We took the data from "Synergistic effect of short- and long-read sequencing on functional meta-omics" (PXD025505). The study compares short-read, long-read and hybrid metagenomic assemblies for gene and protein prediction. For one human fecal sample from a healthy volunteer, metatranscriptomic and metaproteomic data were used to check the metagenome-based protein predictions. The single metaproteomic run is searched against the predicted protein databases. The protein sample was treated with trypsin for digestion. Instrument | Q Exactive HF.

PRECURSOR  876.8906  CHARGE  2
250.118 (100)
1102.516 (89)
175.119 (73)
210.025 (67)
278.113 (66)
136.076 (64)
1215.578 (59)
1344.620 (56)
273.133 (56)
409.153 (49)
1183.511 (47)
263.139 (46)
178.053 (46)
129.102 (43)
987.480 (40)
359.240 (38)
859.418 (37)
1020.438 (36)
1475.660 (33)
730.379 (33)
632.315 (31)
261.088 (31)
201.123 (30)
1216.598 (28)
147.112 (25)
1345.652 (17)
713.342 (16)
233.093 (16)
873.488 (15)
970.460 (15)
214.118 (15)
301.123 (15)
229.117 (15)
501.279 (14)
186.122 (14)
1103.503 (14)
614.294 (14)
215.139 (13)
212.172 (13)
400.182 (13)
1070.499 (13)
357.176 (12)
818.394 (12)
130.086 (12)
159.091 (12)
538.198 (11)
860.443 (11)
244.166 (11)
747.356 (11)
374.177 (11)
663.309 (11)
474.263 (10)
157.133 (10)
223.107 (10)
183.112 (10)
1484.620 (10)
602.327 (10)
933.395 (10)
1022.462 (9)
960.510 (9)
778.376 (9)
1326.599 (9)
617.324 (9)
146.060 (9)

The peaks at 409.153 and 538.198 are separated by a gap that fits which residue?
The two peaks differ by 129.045; this matches glutamate (E), residue mass 129.043.

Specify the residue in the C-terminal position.
Residue: arginine (R).

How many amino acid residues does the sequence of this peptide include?
Its length is 14 residues.

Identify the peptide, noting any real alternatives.
NYMELDQEQQDAIR (90%)

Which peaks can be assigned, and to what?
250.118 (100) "a2"
1102.516 (89) "y9"
175.119 (73) "y1"
210.025 (67) "?"
278.113 (66) "b2"
136.076 (64) "imm. Y"
1215.578 (59) "y10"
1344.620 (56) "y11"
273.133 (56) "?"
409.153 (49) "b3"
1183.511 (47) "?"
263.139 (46) "?"
178.053 (46) "?"
129.102 (43) "?"
987.480 (40) "y8"
359.240 (38) "y3"
859.418 (37) "y7"
1020.438 (36) "?"
1475.660 (33) "y12"
730.379 (33) "y6"
632.315 (31) "?"
261.088 (31) "b2-17"
201.123 (30) "int(LD-28)"
1216.598 (28) "?"
147.112 (25) "?"
1345.652 (17) "?"
713.342 (16) "?"
233.093 (16) "?"
873.488 (15) "?"
970.460 (15) "y8-17"
214.118 (15) "?"
301.123 (15) "?"
229.117 (15) "int(LD)"
501.279 (14) "?"
186.122 (14) "?"
1103.503 (14) "?"
614.294 (14) "?"
215.139 (13) "?"
212.172 (13) "?"
400.182 (13) "?"
1070.499 (13) "?"
357.176 (12) "int(LDQ)"
818.394 (12) "?"
130.086 (12) "?"
159.091 (12) "?"
538.198 (11) "b4"
860.443 (11) "?"
244.166 (11) "?"
747.356 (11) "?"
374.177 (11) "?"
663.309 (11) "?"
474.263 (10) "y4"
157.133 (10) "?"
223.107 (10) "?"
183.112 (10) "?"
1484.620 (10) "?"
602.327 (10) "y5"
933.395 (10) "?"
1022.462 (9) "?"
960.510 (9) "?"
778.376 (9) "?"
1326.599 (9) "?"
617.324 (9) "?"
146.060 (9) "?"